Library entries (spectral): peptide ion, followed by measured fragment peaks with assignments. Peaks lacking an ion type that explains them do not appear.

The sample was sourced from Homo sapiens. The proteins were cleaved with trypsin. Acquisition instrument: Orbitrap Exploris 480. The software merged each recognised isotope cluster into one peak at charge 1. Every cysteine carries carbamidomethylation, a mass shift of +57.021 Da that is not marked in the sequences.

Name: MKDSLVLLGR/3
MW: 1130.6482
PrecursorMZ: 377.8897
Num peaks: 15
158.093 53 y1-NH3
175.120 206 y1
215.115 72 y2-NH3
229.659 71 y4++
232.143 326 y2
345.226 775 y3
375.170 52 b3
458.311 999 y4
547.293 250 a5
557.278 58 b5-H2O
557.377 148 y5
575.289 289 b5
646.363 125 a6
674.357 233 b6
787.437 59 b7
Match probability: 0.99

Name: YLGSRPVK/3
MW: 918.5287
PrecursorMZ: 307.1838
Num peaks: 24
112.088 19 immonium R-NH3
129.103 223 y1-H2O
129.114 12 immonium R
130.087 161 y1-NH3
136.076 999 immonium Y
143.119 22 internal LG-CO
147.114 158 y1
171.114 22 internal LG
172.121 11 y3++
197.131 33 internal PV
246.183 13 y2
249.161 240 a2
277.156 18 b2
301.162 49 internal GSR
313.196 24 y6-H2O++
343.237 27 y3
369.739 10 y7-H2O++
398.216 14 internal GSRP
414.249 14 internal LGSR
586.372 58 y5
625.382 20 y6-H2O
626.373 21 y6-NH3
643.392 966 y6
756.476 428 y7
Match probability: 0.99